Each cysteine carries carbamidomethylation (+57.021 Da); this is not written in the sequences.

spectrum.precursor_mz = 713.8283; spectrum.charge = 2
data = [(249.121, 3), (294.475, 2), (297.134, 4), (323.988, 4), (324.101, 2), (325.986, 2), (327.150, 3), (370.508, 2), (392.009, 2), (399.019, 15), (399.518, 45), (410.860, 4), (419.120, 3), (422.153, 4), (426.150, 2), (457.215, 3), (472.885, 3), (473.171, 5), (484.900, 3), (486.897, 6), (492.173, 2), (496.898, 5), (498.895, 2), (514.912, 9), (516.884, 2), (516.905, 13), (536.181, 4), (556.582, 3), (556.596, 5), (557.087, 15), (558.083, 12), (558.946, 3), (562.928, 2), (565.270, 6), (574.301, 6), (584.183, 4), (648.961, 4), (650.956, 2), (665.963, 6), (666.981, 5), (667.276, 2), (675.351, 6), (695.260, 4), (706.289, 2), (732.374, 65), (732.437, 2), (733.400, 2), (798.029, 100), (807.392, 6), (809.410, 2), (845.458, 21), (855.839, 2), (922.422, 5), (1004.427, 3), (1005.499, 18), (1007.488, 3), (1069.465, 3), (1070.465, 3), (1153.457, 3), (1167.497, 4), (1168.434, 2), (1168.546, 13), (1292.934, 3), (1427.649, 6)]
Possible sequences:
- EEYCIGTWNVR (90%)
Mods: only the fixed ones; Chemical formula: C62H91N17O20S; Intensity explained: 28%; Bonds covered: 7 of 10; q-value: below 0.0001
Labelled peaks: 574.301 = y4, 675.351 = y5, 732.374 = y6, 845.458 = y7, 1005.499 = y8, 1168.546 = y9, 422.153 = b3, 695.260 = b5, 1153.457 = b9, 667.276 = a5

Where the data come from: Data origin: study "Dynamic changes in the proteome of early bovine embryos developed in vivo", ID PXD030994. Source organism: Bos taurus. Sample conditions: strain: Holstein (donor dams); material: pooled embryos; setting: developed in vivo; time: blastocyst. Digestion of the proteins employed trypsin. The instrument in this experiment was timsTOF Pro.